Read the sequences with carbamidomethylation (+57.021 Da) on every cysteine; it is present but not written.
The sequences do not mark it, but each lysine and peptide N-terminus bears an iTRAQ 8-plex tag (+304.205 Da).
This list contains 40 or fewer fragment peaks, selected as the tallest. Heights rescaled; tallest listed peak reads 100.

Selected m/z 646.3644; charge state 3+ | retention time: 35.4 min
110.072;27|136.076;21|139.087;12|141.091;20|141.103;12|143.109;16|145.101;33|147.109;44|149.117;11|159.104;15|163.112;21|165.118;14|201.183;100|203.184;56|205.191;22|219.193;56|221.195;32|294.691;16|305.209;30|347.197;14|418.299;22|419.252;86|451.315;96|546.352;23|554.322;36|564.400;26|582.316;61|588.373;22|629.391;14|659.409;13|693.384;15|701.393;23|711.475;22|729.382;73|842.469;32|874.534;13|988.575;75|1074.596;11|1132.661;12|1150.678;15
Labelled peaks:
y1+ +K 451.32
y2+ +H 588.37
y2++ 294.69
y3+ +A 659.41
b2+ +LQ 546.35
b3+ +M[+15.9949] 693.38
b3-CH4SO+ 629.39
immonium H 110.07
intact tag 305.21
Top hit: LQM[+15.9949]VEM[+15.9949]PLAHK 0.99
Formula: C71[13C]14H145N21[15N]2O23S2
Monoisotopic mass: 1936.0735 Da
Precursor mass error: -1.1 ppm
Residues whose order the peaks leave open: L1-Q2, V4-L8

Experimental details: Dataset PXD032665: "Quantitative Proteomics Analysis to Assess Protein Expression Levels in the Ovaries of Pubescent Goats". Sample from Capra hircus. The sample: strain: Anhui white goat; material: ovary; itraq mix: prepubertal and pubertal ovaries. Protein digestion was performed with trypsin. Instrument = Q Exactive HF.